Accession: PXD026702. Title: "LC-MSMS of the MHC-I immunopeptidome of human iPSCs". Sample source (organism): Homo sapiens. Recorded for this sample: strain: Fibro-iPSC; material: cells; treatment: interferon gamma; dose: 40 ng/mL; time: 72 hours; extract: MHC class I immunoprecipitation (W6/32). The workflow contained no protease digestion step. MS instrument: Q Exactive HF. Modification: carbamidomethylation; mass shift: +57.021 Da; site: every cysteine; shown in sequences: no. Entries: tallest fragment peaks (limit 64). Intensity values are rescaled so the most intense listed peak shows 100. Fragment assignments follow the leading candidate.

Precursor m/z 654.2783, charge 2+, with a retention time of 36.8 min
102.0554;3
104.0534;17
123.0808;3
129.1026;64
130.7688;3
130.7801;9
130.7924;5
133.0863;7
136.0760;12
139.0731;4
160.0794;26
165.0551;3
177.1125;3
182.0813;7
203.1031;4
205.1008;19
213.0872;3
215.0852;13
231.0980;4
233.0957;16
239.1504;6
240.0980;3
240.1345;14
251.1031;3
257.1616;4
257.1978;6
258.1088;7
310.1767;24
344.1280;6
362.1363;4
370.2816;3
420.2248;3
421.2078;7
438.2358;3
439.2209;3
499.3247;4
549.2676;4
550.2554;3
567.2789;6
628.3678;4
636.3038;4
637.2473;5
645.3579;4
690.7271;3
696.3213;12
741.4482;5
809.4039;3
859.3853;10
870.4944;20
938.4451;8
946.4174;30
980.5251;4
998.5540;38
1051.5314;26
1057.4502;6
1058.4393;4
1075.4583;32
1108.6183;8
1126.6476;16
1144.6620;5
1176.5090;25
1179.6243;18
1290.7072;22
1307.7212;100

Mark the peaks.
y1 +Y 182.0813
y2 +K 310.1767
y3 +E 439.2209
y4 +Q 567.2789
y5 +E 696.3213
y6 +Y 859.3853
y7 +S 946.4174
y8 +E 1075.4583
y9 +T 1176.5090
b2 +MT 233.0957
b3 +E 362.1363
y3-H2O 421.2078
y4-H2O 549.2676
y4-NH3 550.2554
y8-H2O 1057.4502
y8-NH3 1058.4393
b2-H2O 215.0852
b3-H2O 344.1280
a2 205.1008
immonium E 102.0554
immonium M 104.0534
immonium Y 136.0760

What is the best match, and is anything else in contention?
MTESYEQEKY
Match confidence: 0.99